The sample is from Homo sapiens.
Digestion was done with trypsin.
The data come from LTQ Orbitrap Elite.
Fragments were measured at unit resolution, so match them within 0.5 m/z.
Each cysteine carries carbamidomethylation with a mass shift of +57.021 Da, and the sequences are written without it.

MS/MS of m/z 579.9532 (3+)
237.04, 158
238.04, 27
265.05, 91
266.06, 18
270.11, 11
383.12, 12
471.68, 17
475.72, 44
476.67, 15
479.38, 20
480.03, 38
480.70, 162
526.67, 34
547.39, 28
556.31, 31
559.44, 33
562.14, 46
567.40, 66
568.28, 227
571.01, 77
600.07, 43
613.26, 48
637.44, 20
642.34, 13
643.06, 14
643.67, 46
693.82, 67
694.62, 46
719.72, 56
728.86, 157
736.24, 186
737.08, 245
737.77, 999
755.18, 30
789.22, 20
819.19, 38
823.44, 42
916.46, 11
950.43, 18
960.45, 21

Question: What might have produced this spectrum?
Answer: TYSTSFTPMYHAVTK(+4)
Assignment confidence: confident, 99%
Alternative assignments: none close

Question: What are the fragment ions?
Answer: 737.77 y13^2, 237.04 a2, 728.86 y13-NH3^2 or y13-H2O^2, 265.05 b2, 693.82 y12^2, 643.67 y11^2, 475.72 y8^2, 600.07 y10^2, 819.19 y14^2, 559.44 y5

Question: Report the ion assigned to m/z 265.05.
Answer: The signal at m/z 265.05 corresponds to b2, namely the first 2 residues (TY), charge 1+.